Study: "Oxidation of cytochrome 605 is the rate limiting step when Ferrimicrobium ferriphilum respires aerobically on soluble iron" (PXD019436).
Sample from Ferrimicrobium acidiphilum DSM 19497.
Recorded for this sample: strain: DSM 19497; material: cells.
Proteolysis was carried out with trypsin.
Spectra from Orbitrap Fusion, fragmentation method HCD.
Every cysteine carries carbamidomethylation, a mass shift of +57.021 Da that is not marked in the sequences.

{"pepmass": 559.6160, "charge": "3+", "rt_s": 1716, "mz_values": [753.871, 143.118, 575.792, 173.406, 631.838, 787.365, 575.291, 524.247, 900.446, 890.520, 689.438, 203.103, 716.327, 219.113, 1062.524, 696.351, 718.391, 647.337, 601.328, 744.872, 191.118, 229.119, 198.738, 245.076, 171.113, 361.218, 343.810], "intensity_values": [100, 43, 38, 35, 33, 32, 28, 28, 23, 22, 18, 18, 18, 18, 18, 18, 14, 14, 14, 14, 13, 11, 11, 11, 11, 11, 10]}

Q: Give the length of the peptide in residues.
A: Length: 15 residues.

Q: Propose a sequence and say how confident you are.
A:
1) GLDELSEEDKVTVSR, 99%

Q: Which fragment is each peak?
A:
y3: 361.218
y6: 689.438
y9: 1062.524
y10++: 575.291
y11++: 631.838
y12++: 696.351
y13++: 753.871
b2: 171.113
y13-H2O++: 744.872
a2: 143.118
LD internal: 229.119
DE internal: 245.076
y10++ isotope: 575.792

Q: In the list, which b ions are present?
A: b2.

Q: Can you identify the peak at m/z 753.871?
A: That peak, m/z 753.871, is y13++: the last 13 residues (DELSEEDKVTVSR), charge 2+.

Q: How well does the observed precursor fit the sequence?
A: With a calculated m/z of 559.6161, the error comes to -0.2 ppm.

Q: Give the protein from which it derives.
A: ATP synthase subunit beta (atpD1, A0A0D8FYN2), residues 399 to 413.